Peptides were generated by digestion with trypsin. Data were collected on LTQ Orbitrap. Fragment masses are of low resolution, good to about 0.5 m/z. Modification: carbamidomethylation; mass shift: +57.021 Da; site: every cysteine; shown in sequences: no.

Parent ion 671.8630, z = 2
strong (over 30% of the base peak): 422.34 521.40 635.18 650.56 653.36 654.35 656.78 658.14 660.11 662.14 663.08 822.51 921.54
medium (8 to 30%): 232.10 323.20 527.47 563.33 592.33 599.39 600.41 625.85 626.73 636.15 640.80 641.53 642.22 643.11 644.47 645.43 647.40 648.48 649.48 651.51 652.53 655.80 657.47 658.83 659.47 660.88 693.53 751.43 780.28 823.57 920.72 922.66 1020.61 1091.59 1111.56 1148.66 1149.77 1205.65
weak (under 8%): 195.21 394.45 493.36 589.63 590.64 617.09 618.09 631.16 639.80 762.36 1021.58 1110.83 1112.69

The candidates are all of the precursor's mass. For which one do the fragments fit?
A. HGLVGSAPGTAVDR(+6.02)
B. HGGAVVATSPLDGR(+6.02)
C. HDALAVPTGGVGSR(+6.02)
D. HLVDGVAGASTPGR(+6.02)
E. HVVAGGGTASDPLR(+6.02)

The answer is B. Looking at matched b and y ions, we get 3 for A, 16 for B, 2 for C, 2 for D and 3 for E.

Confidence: secure
Matched peaks: 195.21 is b2, 323.20 is b4, 394.45 is a5, 422.34 is b5, 493.36 is a6, 521.40 is b6, 563.33 is y5, 592.33 is b7, 650.56 is y6, 651.51 is y6 13C, 663.08 is parent-H2O++, 693.53 is b8, 751.43 is y7, 762.36 is b9-H2O, 822.51 is y8, 823.57 is y8 13C, 921.54 is y9, 922.66 is y9 13C, 1020.61 is y10, 1021.58 is y10 13C, 1091.59 is y11, 1148.66 is y12, 1149.77 is y12 13C, 1205.65 is y13